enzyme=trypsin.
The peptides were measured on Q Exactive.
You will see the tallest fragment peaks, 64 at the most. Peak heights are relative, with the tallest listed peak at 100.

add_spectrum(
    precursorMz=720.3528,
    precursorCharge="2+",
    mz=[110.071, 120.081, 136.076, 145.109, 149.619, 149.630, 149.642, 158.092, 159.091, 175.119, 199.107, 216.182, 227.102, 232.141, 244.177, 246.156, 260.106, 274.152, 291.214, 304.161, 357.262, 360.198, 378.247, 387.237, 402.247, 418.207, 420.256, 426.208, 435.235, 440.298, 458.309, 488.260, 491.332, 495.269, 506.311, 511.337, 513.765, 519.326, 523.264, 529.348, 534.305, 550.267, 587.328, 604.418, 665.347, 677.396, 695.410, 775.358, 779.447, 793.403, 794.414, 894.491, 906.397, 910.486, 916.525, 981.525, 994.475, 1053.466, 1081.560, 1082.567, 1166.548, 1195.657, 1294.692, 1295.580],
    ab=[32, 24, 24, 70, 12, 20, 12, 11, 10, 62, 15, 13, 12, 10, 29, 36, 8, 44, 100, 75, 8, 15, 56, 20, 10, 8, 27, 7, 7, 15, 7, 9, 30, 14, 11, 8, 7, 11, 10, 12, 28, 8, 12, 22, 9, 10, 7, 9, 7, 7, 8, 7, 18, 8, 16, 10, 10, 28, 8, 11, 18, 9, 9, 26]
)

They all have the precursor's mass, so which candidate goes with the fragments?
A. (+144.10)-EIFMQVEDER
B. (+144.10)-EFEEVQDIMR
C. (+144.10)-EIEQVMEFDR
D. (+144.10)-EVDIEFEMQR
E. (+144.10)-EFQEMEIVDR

A, namely (+144.10)-EIFMQVEDER.

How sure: 99%
Fragment matches:
  120.08 imm. F
  145.11 tag ion
  158.09 y1-17
  175.12 y1
  246.16 a1
  274.15 b1
  304.16 y2
  387.24 b2
  506.31 a3
  534.31 b3
  665.35 b4
  775.36 y6
  793.40 b5
  906.40 y7
  1053.47 y8
  1166.55 y9